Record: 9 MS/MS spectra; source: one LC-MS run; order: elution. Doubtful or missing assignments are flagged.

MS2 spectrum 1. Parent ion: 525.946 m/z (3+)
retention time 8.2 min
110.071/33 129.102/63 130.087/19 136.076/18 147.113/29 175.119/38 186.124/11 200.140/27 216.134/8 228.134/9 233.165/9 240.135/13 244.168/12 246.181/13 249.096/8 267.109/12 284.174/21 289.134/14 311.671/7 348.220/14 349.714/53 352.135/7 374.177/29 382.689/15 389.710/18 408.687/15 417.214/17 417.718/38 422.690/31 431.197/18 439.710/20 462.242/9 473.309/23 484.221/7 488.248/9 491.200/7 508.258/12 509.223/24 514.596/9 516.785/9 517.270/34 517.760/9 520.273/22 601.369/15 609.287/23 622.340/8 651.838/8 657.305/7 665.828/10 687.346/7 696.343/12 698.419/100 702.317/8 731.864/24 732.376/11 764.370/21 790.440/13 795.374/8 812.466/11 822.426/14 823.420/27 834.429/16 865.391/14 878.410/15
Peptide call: HEKPSANNPQGGIVK - 99%
Identified fragments:
mz,ion
110.071,Imm-H
129.102,y1-H2O
130.087,y1-NH3
147.113,y1
228.134,internal-GGI
246.181,y2
249.096,b2-H2O
267.109,b2
349.714,y7^2
374.177,b7-NH3^2
382.689,b7^2
431.197,b8-NH3^2
439.710,b8^2
473.309,y5
520.273,p-NH3^3
601.369,y6
609.287,b12^2
665.828,b13^2
698.419,y7
764.370,b7
812.466,y8
878.410,b8

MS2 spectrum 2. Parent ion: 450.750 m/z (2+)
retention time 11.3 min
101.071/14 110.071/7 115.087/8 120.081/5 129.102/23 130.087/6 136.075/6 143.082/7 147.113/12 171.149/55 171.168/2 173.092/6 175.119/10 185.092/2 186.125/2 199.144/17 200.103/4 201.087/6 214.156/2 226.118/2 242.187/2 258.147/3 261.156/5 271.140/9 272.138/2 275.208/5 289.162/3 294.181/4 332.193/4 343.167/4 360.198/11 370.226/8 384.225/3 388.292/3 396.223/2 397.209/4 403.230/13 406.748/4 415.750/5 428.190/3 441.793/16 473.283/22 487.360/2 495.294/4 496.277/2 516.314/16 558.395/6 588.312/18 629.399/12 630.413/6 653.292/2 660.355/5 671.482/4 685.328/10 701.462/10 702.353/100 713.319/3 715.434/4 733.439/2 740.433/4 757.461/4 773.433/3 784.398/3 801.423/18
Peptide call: VVNDLANR - 99%
Identified fragments:
mz,ion
171.149,a2
175.119,y1
199.144,b2
272.138,y2-NH3
289.162,y2
360.198,y3
473.283,y4
588.312,y5
685.328,y6-NH3
702.353,y6
784.398,y7-NH3
801.423,y7
Probably mixed in: AAQIIAANK [z=2] - b2 143.082, y1 147.113, y2 261.156, b3 271.140, y3 332.193, b4 384.225, y4 403.230, y5 516.314, y6 629.399, y7 757.461

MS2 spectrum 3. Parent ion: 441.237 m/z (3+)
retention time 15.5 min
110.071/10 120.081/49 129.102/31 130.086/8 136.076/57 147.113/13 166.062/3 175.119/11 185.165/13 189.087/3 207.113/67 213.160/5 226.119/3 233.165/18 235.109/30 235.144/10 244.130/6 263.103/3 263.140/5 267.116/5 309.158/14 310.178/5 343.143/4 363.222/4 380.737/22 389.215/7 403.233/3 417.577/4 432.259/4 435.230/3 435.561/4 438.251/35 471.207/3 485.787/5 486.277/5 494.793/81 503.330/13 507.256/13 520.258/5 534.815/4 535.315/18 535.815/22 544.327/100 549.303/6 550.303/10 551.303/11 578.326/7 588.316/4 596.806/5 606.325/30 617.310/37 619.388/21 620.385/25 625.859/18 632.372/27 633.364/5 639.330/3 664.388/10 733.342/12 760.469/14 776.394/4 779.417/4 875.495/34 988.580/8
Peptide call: KGASYVVPMNQK - 98%
Identified fragments:
mz,ion
120.081,b3-H2O^2
129.102,y1-H2O
130.086,y1-NH3
136.076,Imm-Y
147.113,y1
309.158,y5^2
343.143,internal-PMN
389.215,y3
435.230,p-H2O^3
435.561,p-NH3^3
507.256,b5
520.258,y4
588.316,b6-H2O
606.325,b6
617.310,y5

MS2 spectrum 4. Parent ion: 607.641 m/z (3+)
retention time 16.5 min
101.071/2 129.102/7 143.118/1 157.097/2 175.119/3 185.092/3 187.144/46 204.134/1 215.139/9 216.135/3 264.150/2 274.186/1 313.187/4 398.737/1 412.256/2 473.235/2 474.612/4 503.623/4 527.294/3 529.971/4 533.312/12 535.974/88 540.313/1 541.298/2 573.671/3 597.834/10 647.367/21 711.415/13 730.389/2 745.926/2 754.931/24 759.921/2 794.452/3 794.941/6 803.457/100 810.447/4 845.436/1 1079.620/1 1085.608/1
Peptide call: MTEAEIEKENKEITR - 60%
Identified fragments:
mz,ion
175.119,y1
730.389,y12^2
845.436,y14^2

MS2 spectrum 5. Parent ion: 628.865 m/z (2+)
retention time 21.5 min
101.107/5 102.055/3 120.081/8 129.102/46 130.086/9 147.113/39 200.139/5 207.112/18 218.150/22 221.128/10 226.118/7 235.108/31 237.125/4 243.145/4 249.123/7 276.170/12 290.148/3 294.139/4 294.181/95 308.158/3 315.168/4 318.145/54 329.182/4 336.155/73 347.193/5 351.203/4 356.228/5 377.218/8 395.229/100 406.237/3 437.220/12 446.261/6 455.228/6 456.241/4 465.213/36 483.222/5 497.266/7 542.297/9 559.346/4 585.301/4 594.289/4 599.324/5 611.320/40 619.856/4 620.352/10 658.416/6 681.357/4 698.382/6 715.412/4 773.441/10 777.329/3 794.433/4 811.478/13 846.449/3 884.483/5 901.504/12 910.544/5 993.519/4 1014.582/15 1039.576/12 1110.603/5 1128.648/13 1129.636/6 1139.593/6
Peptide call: KNIQDVIVEAK - 99%
Identified fragments:
mz,ion
101.107,a1
102.055,Imm-E
129.102,y1-H2O
130.086,y1-NH3
147.113,y1
200.139,y2-H2O
218.150,y2
226.118,b2-NH3
243.145,b2
329.182,y3-H2O
347.193,y3
356.228,b3
406.237,b7^2
446.261,y4
559.346,y5
619.856,p-H2O^2
620.352,p-NH3^2
658.416,y6
681.357,b6-NH3
698.382,b6
773.441,y7
794.433,b7-NH3
811.478,b7
884.483,y8-NH3
901.504,y8
910.544,b8
1014.582,y9
1039.576,b9
1110.603,b10

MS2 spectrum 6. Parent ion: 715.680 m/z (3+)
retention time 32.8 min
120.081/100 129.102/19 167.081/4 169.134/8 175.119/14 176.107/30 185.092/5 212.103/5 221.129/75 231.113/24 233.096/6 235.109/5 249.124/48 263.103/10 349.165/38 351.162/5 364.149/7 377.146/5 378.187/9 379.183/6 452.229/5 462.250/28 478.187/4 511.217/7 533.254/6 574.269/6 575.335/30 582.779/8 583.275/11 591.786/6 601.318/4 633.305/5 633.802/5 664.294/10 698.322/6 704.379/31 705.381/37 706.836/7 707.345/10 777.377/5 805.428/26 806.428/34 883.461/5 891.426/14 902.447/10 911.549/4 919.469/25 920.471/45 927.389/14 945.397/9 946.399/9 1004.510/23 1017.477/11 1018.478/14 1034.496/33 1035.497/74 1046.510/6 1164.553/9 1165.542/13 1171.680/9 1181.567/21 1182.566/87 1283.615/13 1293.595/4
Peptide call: EMDEKTPNPVINLMEEQK - 90%
Identified fragments:
mz,ion
129.102,y1-H2O
233.096,a2
533.254,y4
664.294,y5
777.377,y6
891.426,y7
927.389,b8-H2O
945.397,b8
946.399,b8 M+1
1004.510,y8

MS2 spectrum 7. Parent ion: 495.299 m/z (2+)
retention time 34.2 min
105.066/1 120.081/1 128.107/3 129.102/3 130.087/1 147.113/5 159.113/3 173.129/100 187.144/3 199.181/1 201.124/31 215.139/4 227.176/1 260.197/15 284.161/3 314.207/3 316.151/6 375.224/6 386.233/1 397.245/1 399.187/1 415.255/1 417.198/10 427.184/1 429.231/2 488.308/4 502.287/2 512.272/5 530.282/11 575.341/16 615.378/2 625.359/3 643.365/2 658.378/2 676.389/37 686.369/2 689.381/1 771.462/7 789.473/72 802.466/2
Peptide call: SILTSLDIK - 99%
Identified fragments:
mz,ion
129.102,y1-H2O
130.087,y1-NH3
147.113,y1
173.129,a2
187.144,internal-LT-CO
199.181,internal-IL-CO
201.124,b2
215.139,internal-LT
227.176,internal-IL
260.197,y2
314.207,b3
316.151,internal-SLD
375.224,y3
386.233,y7-H2O^2
397.245,b4-H2O
415.255,b4
417.198,internal-TSLD
429.231,internal-SLDI
488.308,y4
502.287,b5
575.341,y5
615.378,b6
658.378,y6-H2O
676.389,y6
771.462,y7-H2O
789.473,y7

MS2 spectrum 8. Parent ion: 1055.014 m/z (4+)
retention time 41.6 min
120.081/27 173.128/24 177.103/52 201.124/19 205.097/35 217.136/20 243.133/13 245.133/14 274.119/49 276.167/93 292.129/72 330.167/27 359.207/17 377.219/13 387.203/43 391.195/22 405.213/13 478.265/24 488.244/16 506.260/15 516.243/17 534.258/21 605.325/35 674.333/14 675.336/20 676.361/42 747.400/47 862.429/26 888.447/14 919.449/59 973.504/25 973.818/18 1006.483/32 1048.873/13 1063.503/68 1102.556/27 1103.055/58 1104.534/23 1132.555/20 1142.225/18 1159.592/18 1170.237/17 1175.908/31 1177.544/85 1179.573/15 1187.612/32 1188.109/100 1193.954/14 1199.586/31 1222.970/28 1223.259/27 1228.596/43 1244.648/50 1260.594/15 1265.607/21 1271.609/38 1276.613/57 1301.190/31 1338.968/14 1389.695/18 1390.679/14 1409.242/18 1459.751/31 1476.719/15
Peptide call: GFSLESATLDMLGTC[+71.0371]EKVSIDKDNTTIVNGSGDAATIDTR - 90%
Identified fragments:
mz,ion
120.081,Imm-F
173.128,internal-SL-CO
177.103,a2
201.124,internal-SL
205.097,b2
217.136,internal-ML-CO
243.133,internal-LE
245.133,internal-ML
274.119,b3-H2O
276.167,y2
292.129,b3
330.167,internal-SLE
377.219,a4
387.203,b4-H2O
391.195,y3
405.213,b4
506.260,a5
516.243,b5-H2O
534.258,b5
605.325,y5
676.361,y6
747.400,y7
862.429,y8
888.447,b9-H2O
919.449,y9
1006.483,y10
1063.503,y11
1104.534,y31^3
1132.555,y22^2
1142.225,y32^3
1175.908,y33^3
1177.544,y12
1199.586,y34^3
1228.596,y35^3
1265.607,b12
1271.609,y36^3
1276.613,y13
1389.695,y14
1476.719,y28^2

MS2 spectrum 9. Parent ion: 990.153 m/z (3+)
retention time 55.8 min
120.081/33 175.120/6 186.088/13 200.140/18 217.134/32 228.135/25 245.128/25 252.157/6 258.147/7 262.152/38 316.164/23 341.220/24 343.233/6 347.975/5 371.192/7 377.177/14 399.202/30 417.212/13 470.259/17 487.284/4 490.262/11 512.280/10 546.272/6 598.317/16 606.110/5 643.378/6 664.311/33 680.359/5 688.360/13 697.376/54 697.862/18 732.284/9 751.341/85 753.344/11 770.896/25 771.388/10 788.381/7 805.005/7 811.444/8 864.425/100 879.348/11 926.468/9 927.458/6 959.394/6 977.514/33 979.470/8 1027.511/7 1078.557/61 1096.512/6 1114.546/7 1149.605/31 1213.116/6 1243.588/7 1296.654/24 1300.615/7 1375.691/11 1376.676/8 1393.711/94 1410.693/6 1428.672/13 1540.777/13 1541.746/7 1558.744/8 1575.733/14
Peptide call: NLLEQVNDTSEGQFPFATILSC[+71.0371]IDSR - 90%
Identified fragments:
mz,ion
120.081,Imm-F
175.120,y1
186.088,internal-GQ
200.140,a2
228.135,b2
245.128,y2-NH3
262.152,y2
316.164,internal-PFA
341.220,b3
371.192,internal-LEQ
377.177,y3
417.212,internal-PFAT
470.259,b4
490.262,y4
598.317,b5
664.311,y5
680.359,b6-NH3
688.360,y12-H2O^2
697.376,b6
751.341,y6
770.896,y13^2
811.444,b7
864.425,y7
926.468,b8
977.514,y8
1027.511,b9
1078.557,y9
1096.512,b10-H2O
1114.546,b10
1149.605,y10
1243.588,b11
1296.654,y11
1300.615,b12
1375.691,y12-H2O
1376.676,y12-NH3
1393.711,y12
1428.672,b13
1540.777,y13
1575.733,b14

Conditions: The study covers Cellulophaga lytica and Pseudosulfitobacter pseudonitzschiae. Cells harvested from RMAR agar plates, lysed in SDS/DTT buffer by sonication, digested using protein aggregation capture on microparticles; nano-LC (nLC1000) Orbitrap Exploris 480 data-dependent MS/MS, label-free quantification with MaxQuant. Sample conditions: material: cells from agar colonies; medium: RMAR agar (1.2% agar). Protease used: trypsin. Peptides were fragmented with HCD and the spectra were recorded on Orbitrap Exploris 480.